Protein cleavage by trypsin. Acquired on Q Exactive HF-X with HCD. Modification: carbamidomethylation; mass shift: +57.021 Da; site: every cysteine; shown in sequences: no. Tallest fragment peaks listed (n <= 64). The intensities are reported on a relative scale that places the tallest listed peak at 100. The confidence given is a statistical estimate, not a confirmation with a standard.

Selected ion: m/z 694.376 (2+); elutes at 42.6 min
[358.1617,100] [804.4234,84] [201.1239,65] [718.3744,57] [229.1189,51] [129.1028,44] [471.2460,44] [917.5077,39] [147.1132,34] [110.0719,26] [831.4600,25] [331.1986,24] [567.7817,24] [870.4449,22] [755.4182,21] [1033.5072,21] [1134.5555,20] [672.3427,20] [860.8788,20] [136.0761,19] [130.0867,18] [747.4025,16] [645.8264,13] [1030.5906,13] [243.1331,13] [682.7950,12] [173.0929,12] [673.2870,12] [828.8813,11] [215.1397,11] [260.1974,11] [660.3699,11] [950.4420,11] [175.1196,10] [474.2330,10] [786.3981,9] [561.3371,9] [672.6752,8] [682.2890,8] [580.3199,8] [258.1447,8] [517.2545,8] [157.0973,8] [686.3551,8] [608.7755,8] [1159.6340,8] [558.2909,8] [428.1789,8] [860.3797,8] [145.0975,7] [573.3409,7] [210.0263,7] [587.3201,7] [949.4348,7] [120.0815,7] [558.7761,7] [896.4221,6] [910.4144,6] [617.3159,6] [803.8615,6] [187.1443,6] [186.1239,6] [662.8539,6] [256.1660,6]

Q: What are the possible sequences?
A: DIELLGSSGGKPSK
Estimated confidence: confident, 99%
Close rivals: none

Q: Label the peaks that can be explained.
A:
* 358.1617 = b3
* 804.4234 = y9
* 201.1239 = a2
* 229.1189 = b2
* 129.1028 = y1-H2O
* 471.2460 = b4
* 917.5077 = y10
* 147.1132 = y1
* 331.1986 = y3
* 130.0867 = y1-NH3
* 747.4025 = y8
* 1030.5906 = y11
* 243.1331 = int IE
* 215.1397 = int IE-CO
* 660.3699 = y7
* 580.3199 = y12^2
* 258.1447 = int LGS
* 1159.6340 = y12
* 573.3409 = y6
* 186.1239 = int GK